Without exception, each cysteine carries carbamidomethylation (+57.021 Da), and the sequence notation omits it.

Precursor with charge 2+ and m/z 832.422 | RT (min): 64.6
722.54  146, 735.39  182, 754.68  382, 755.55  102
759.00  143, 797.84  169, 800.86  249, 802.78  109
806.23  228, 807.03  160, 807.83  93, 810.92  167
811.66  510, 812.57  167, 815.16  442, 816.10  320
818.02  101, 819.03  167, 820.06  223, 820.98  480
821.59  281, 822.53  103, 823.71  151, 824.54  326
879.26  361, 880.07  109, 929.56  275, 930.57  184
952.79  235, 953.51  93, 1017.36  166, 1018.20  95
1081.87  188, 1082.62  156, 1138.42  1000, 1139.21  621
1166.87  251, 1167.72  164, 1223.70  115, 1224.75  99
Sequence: unassigned

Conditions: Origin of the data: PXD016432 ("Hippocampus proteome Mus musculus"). Species of origin: Mus musculus. The digesting enzyme was trypsin. Precursors were fragmented using CID; instrument: Orbitrap Fusion ETD. Fragment m/z values are accurate only to about 0.5.